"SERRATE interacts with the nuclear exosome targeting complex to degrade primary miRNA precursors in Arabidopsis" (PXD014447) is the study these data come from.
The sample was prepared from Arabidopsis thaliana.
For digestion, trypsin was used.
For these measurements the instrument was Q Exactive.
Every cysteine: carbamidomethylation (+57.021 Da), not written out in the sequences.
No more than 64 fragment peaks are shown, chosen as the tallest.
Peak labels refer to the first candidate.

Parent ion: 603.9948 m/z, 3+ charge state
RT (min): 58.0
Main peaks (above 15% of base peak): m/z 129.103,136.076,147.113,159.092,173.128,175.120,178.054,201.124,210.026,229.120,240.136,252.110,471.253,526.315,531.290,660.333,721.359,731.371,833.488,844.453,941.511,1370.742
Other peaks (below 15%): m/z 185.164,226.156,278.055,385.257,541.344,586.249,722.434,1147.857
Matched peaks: y1 = 175.120; a2 = 201.124; b2 = 229.120; y8++ = 471.253; y4 = 531.290; y5 = 660.333; y6 = 731.371; y7 = 844.453; y8 = 941.511
Best candidate: VEKPKADTPIAENEIR
Conf.: 0.90
Mods: none | Chemical formula: C78H132N22O27 | Backbone bonds with an ion: 7 of 15 | Neutral mass: 1808.963 Da | Order not fixed by the main ion series: V1-E2, K3-T8, N13-I15